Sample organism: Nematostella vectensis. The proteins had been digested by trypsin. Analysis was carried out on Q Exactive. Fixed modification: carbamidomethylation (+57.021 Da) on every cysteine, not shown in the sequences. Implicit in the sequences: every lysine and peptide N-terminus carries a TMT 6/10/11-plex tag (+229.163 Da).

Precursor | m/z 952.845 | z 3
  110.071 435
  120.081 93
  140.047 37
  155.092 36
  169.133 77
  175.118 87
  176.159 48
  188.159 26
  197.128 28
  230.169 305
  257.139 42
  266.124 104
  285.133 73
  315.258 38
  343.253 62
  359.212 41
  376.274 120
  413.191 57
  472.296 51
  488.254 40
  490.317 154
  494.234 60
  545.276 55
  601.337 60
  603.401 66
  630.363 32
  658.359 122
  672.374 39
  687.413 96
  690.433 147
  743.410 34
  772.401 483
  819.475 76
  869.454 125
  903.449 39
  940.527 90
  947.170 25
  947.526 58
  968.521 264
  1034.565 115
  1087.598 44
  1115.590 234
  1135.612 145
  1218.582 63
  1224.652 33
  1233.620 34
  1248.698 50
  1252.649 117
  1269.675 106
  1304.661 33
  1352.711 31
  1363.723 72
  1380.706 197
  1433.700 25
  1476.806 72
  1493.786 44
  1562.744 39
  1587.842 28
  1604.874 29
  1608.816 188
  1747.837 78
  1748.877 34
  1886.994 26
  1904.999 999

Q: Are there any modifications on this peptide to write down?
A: No modifications to list.

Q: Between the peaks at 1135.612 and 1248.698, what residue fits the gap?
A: Peak-to-peak difference 113.086; matches leucine or isoleucine (L/I), residue mass 113.084.

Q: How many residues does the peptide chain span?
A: The peptide is 21 residues long.

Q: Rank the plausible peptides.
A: EEGLNPVFHQLDITSQESINK, probability 99%

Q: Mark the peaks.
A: 110.071: imm. H, 120.081: imm. F, 169.133: PV-CO internal, 197.128: PV internal, 230.169: intact tag, 257.139: FH-CO internal, 266.124: HQ internal, 285.133: FH internal, 359.212: b1, 376.274: y1, 413.191: FHQ internal, 488.254: b2, 490.317: y2, 494.234: HQLD internal, 545.276: b3, 603.401: y3, 630.363: a4, 658.359: b4, 690.433: y4, 772.401: b5, 819.475: y5, 869.454: b6, 940.527: a7, 947.170: parent-NH3 3+, 947.526: y6, 968.521: b7, 1034.565: y7, 1087.598: a8, 1115.590: b8, 1135.612: y8, 1224.652: a9, 1248.698: y9, 1252.649: b9, 1352.711: a10, 1363.723: y10, 1380.706: b10, 1476.806: y11, 1493.786: b11, 1587.842: y12-NH3, 1604.874: y12, 1608.816: b12

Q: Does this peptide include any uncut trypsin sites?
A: No, none.

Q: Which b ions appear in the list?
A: b1, b2, b3, b4, b5, b6, b7, b8, b9, b10, b11 and b12.

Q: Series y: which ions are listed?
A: y1, y2, y3, y4, y5, y6, y7, y8, y9, y10, y11 and y12.